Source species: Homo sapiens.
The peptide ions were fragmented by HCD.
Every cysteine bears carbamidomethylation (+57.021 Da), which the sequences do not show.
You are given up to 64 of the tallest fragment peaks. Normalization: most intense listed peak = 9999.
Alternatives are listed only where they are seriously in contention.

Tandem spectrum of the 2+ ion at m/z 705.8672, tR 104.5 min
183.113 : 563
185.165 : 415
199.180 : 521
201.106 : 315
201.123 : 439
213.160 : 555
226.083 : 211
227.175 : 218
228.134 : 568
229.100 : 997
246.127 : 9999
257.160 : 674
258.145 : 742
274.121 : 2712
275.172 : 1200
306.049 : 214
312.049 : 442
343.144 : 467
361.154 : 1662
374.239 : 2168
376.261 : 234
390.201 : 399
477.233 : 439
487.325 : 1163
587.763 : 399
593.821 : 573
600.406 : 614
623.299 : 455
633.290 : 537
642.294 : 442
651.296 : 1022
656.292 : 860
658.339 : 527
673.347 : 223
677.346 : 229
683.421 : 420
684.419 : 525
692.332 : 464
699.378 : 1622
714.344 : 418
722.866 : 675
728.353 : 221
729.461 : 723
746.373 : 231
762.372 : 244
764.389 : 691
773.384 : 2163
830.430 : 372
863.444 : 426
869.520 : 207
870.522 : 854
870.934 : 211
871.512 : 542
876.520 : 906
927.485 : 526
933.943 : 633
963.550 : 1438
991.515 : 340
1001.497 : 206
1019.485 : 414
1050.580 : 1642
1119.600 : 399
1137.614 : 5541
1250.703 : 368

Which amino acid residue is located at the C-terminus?
Lysine (K)

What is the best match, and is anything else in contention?
CLSSSFELIVQK - very high, 99%

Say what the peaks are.
a_2+ at 246.13, y_10+ at 1137.61, b_2+ at 274.12, y_3+ at 374.24, b_3+ at 361.15, y_9+ at 1050.58, y_8+ at 963.55, y_2+ at 275.17, y_4+ at 487.33, y_7+ at 876.52, y_2-NH3+ at 258.15, y_2-H2O+ at 257.16, y_5+ at 600.41, int(VQ) at 228.13, int(LS-H2O) at 183.11, int(IV) at 213.16, int(LI-CO) at 199.18, b_3-H2O+ at 343.14, int(SFEL) at 477.23, int(LS) at 201.12, int(IV-CO) at 185.17, b_9-H2O+ at 1019.49, int(FEL) at 390.20, y_10-H2O+ at 1119.60, y_11+ at 1250.70, int(LI) at 227.18

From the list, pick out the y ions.
y2, y3, y4, y5, y7, y8, y9, y10 and y11.

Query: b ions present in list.
b2 and b3.

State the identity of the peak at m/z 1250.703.
The ion at m/z 1250.703 is y_11+, corresponding to the last 11 residues (LSSSFELIVQK), charge 1+.

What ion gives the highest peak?
m/z 246.127 is assigned as a_2+, that is, the first 2 residues (CL), charge 1+, minus CO.